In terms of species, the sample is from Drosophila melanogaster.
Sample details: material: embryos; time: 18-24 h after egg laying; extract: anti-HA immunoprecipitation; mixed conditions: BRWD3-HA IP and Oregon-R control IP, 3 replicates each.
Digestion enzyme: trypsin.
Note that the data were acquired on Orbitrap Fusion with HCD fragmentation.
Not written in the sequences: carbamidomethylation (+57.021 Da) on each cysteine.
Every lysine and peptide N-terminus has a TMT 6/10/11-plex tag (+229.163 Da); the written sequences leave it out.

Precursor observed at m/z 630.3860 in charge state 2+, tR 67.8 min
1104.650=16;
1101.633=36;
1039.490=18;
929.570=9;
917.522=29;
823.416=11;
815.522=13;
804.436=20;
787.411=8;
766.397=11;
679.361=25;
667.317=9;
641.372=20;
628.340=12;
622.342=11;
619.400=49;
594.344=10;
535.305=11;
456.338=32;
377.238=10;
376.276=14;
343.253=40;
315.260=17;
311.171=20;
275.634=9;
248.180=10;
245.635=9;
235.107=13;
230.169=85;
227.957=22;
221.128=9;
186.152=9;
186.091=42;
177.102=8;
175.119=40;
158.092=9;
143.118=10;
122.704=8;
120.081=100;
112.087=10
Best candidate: LLYPVNVGR, probability 99%
Mods: only the fixed ones | Calculated mass: 1258.7600 Da | Precursor mass error: -2.1 ppm | Share of listed intensity explained: 48% | Bond coverage: 6 of 8 | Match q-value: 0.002 | Order taken from the database: P4-V5, V7-G8
Annotated peaks: 230.169 is intact tag, 619.400 is b_3, 175.119 is y_1, 343.253 is b_1, 456.338 is b_2, 917.522 is y_8, 804.436 is y_7, 641.372 is y_6, 311.171 is int PVN, 315.260 is a_1, 815.522 is b_5, 112.087 is imm. R-NH3, 929.570 is b_6, 158.092 is y_1-NH3, 787.411 is y_7-NH3